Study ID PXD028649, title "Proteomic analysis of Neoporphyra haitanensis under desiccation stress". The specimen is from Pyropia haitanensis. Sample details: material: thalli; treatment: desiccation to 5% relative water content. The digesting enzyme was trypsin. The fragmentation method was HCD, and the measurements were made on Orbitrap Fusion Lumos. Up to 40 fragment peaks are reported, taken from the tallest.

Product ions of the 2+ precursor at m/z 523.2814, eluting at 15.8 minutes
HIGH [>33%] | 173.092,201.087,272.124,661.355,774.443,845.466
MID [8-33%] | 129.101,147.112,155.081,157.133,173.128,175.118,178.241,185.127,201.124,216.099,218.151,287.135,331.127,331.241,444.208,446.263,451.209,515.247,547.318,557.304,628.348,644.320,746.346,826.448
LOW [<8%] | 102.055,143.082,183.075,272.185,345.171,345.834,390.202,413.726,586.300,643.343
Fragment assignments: 147.112: y1 +K | 218.151: y2 +A | 446.263: y4 +DI | 547.318: y5 +T | 661.355: y6 +N | 774.443: y7 +I | 845.466: y8 +A | 201.087: b2 +AE | 272.124: b3 +A | 129.101: y1-H2O | 201.124: y2-NH3 | 643.343: y6-H2O | 644.320: y6-NH3 | 183.075: b2-H2O | 173.092: a2 | 157.133: int. AI-CO | 185.127: int. AI | 216.099: int. NT | 331.127: int. NTD | 444.208: int. INTD | 102.055: Imm-E
Likeliest peptide: AEAINTDIAK
Probability correct: 0.99
Chemical formula: C44H76N12O17
Error: +3.0 ppm
Matched intensity: 72%
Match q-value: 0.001
Protein: Uncharacterized protein (I4F81_010888, A0ACC3CDQ0)
Residues: 541-550
Neutral mass: 1044.548 Da
Stretches of unproven order: A1-E2, D7-I8